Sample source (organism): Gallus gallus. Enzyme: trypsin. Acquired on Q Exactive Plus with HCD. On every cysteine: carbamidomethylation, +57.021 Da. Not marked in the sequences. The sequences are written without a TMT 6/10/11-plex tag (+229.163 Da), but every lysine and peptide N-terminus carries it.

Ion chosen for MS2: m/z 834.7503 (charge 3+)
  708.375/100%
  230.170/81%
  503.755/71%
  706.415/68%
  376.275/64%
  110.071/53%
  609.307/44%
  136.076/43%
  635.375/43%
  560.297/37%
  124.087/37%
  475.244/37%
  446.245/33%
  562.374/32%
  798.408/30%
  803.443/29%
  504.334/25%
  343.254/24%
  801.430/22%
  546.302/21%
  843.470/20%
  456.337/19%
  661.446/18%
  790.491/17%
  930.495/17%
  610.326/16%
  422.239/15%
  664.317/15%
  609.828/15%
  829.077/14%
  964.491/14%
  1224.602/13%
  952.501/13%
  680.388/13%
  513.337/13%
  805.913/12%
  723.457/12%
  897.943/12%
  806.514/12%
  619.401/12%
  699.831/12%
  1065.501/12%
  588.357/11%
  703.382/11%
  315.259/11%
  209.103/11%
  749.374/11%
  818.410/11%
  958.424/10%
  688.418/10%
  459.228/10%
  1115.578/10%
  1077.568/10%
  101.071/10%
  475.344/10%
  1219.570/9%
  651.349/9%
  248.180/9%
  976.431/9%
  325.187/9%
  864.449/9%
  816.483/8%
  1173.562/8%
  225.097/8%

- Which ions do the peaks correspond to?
  101.071 imm Q; 110.071 imm H; 136.076 imm Y; 209.103 int(HA); 225.097 int(SH); 230.170 cleaved tag; 376.275 y1; 422.239 y5 2+; 446.245 b2; 504.334 y2; 609.307 b3; 635.375 y3; 706.415 y4; 708.375 b4; 829.077 precursor-NH3 3+; 843.470 y5; 897.943 y14 2+; 930.495 y6; 952.501 b6; 1115.578 y8; 1224.602 b9

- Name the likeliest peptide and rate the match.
  TDYVPFTGNYGQSHAMQK - 90%